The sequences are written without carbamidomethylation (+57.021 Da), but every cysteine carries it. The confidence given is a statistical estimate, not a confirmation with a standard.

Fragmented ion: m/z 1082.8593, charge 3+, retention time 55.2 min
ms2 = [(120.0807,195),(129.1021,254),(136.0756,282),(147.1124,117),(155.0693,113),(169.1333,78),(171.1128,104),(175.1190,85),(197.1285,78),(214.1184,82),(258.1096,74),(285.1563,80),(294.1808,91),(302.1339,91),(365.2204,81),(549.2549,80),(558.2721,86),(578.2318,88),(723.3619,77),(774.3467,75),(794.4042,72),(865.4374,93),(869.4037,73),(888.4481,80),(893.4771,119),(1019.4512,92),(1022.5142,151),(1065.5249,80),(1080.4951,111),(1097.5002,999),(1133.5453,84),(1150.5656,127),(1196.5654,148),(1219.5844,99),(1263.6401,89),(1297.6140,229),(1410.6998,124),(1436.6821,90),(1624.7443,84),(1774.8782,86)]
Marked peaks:
* 175.1190 = y1
* 1097.5002 = y9
* 549.2549 = y9^2+
* 1196.5654 = y10
* 1297.6140 = y11
* 1410.6998 = y12
* 1080.4951 = b9
* 1436.6821 = b13
* 869.4037 = b16^2+
* 1150.5656 = b22-H2O^2+
* 169.1333 = int(VP-CO)
* 171.1128 = int(LG)
* 197.1285 = int(VP)
* 258.1096 = int(GEA)
* 302.1339 = int(TAE)
* 120.0807 = imm. F
* 136.0756 = imm. Y
Best match: MKQTAEDYLGEAVTEAVITVPAYFNDSQR
Probability: 90%
PTMs: none
Formula: C142H220N36O49S
Calculated mass: 3245.5551 Da
Error: +0.3 ppm
Observed mass: 3245.556 Da

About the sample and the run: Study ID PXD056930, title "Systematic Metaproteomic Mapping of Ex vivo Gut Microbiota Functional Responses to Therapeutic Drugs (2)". Conditions of this sample: organism: human gut metagenome; material: feces (ex vivo cultured gut microbiota). The digesting enzyme was trypsin. The measurements used Orbitrap Exploris 480 as the mass spectrometer and HCD for fragmentation.